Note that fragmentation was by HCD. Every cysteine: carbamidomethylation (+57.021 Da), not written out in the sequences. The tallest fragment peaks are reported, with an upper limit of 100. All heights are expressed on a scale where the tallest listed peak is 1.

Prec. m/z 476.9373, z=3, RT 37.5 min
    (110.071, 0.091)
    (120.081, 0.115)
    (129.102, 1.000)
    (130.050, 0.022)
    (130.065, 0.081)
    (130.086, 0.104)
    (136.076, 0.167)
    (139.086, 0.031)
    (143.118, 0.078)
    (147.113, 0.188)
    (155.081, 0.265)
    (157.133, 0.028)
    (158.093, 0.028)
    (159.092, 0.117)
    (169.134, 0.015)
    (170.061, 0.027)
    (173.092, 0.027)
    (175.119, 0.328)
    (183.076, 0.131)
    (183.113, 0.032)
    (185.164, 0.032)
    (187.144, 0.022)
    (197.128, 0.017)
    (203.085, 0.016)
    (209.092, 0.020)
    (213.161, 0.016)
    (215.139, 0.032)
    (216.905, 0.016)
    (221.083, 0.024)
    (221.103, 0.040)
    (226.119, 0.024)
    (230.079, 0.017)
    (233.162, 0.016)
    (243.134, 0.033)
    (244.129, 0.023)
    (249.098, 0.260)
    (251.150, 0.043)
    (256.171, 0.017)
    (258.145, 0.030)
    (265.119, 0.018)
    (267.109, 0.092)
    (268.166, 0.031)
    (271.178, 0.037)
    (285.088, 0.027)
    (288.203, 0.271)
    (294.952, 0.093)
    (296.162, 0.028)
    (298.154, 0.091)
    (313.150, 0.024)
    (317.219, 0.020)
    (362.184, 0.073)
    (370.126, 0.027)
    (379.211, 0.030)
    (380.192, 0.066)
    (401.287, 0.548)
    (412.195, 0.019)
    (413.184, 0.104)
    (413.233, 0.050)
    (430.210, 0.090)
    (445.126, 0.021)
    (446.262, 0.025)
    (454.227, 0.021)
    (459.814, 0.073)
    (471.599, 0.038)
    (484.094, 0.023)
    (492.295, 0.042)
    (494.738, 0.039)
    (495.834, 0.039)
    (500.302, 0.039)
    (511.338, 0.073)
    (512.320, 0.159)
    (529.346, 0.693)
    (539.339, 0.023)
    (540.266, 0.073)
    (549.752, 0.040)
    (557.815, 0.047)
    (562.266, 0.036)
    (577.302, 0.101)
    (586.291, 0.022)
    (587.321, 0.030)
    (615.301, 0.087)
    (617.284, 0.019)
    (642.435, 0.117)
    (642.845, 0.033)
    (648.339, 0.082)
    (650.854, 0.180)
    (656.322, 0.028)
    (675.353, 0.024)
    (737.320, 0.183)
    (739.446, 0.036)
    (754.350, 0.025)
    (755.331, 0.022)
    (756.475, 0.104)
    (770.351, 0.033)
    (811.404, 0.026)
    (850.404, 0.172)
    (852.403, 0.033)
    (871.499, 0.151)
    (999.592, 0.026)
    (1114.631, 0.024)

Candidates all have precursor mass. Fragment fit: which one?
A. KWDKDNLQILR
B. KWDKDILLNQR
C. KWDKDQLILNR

The peptide is KWDKDNLQILR (A). Match counts for b and y ions: 14 for A, 10 for B and 10 for C.

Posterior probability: 99%
Explained peaks:
b2 2+ 158.09
immonium W 159.09
y1 175.12
y2-NH3 271.18
y2 288.20
b2-NH3 298.15
y3 401.29
b3-H2O 412.20
b3-NH3 413.18
b3 430.21
y8 2+ 500.30
y4-H2O 511.34
y4-NH3 512.32
y4 529.35
y9 2+ 557.82
y5 642.44
y10 2+ 650.85
y6-NH3 739.45
y6 756.48
b6-NH3 770.35
y7 871.50
y8 999.59
y9 1114.63